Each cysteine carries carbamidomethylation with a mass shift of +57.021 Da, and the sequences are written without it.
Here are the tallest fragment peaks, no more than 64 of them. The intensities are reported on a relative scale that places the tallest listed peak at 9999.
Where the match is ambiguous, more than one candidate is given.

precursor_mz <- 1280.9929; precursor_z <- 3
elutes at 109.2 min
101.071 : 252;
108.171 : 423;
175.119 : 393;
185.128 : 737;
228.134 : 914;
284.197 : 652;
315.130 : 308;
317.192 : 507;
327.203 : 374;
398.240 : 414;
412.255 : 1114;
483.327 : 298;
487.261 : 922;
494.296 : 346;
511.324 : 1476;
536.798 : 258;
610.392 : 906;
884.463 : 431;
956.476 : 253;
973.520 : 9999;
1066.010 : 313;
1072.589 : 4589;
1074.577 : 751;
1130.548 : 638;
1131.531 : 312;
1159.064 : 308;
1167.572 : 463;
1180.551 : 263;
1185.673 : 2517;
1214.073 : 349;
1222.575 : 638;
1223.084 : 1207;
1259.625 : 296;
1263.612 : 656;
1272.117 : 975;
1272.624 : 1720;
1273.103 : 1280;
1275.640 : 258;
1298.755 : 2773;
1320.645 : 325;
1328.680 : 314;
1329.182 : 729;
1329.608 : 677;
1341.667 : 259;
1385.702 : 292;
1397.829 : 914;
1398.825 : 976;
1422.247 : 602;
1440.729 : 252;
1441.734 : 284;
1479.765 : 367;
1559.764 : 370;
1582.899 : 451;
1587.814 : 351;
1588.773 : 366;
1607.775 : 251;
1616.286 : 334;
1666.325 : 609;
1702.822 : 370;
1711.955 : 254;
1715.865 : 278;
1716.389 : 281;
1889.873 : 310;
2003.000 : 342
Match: ALVQVVNCN(deam)GERVFDGELQEGQVLIVPQNFAVAAR (leaning)
Observed mass: 3839.957 Da
Peaks accounted for:
y1	175.119
y3	317.192
y9	973.520
y9++	487.261
y10	1072.589
y10++	536.798
y11	1185.673
y12	1298.755
y13	1397.829
y15	1582.899
y16	1711.955
y29++	1616.286
b2	185.128
b3	284.197
b4	412.255
b5	511.324
b6	610.392
b8	884.463
b12	1341.667
b13	1440.729
b14	1587.814
b15	1702.822
b22++	1222.575
b23++	1272.117
y29-NH3++	1607.775
b5-NH3	494.296
b22-NH3++	1214.073
b23-NH3++	1263.612
a5	483.327
int(VQ)	228.134
int(QEG)	315.130
int(VQV)	327.203
int(GQVL)	398.240
Q immonium	101.071
b22++ isotope	1223.084
b23++ isotope	1272.624
y13 isotope	1398.825
b13 isotope	1441.734

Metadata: Experimental condition: material: tempeh; extract: SDS lysate, S-Trap tryptic peptides. Protease used: trypsin. Run on Orbitrap Exploris 480, fragmented with HCD.